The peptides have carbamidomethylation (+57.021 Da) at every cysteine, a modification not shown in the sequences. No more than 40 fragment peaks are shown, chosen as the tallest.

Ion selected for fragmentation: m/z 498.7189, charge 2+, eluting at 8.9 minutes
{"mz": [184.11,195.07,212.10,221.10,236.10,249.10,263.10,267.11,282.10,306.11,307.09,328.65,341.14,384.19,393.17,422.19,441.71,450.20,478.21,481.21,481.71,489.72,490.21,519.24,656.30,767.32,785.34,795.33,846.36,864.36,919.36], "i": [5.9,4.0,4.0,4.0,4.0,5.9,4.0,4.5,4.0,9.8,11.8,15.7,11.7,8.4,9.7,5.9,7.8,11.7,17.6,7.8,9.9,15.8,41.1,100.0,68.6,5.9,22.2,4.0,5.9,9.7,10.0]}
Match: NPEHPSCR 0.99
Modifications: only the fixed ones; Calculated monoisotopic mass: 995.4243 Da; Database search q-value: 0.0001; Precursor neutral mass: 995.423 Da
Assigned peaks: 519.24 -> y4, 656.30 -> y5, 490.21 -> p-NH3 2+, 785.34 -> y6, 478.21 -> b4, 489.72 -> p-H2O 2+, 328.65 -> y5 2+, 341.14 -> b3, 393.17 -> y6 2+, 441.71 -> y7 2+, 767.32 -> y6-H2O, 267.11 -> int EH, 212.10 -> b2

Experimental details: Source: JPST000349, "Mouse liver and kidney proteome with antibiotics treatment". Sample species: Mus musculus. The sample: material: liver. Protein cleavage by trypsin. The spectra were recorded on TripleTOF 5600.